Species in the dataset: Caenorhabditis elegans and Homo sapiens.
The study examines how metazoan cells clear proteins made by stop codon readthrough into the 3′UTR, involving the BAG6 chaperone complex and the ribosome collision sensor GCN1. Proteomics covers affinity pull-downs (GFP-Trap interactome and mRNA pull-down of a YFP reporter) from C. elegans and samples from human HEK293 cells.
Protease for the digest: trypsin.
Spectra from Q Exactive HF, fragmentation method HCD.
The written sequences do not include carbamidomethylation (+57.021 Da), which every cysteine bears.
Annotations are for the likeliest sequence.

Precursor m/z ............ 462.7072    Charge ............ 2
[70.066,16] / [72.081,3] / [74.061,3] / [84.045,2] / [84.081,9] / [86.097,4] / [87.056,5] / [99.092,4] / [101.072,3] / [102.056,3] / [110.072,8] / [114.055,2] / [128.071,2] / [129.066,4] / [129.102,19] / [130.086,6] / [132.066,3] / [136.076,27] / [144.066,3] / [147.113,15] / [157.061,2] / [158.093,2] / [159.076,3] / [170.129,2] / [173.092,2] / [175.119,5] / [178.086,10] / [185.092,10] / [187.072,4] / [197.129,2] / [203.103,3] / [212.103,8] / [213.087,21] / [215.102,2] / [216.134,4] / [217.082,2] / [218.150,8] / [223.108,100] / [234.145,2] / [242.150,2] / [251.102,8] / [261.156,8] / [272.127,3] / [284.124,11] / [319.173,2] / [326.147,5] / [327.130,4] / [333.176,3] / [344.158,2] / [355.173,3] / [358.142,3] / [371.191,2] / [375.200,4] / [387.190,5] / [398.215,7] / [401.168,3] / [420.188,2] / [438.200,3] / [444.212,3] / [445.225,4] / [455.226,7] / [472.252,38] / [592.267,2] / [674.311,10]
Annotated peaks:
* 70.066 = P immonium
* 84.081 = K-17 immonium
* 87.056 = N immonium
* 129.102 = y(1)-18
* 130.086 = y(1)-17
* 136.076 = Y immonium
* 147.113 = y(1)
* 185.092 = internal DP-28
* 212.103 = internal PN
* 213.087 = internal DP
* 223.108 = a(2)
* 251.102 = b(2)
* 261.156 = y(2)
* 326.147 = internal PNN
* 327.130 = internal DPN
* 375.200 = y(3)
* 455.226 = y(4)-17
* 472.252 = y(4)
* 674.311 = y(6)
Plausible peptides:
1) SYSDPNNK, probability 98%
Formula: C38H57N11O16 | Mass error: +1.5 ppm | Matched intensity: 68% | Cleavages seen: 5 of 7 | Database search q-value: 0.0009 | Organism: Caenorhabditis elegans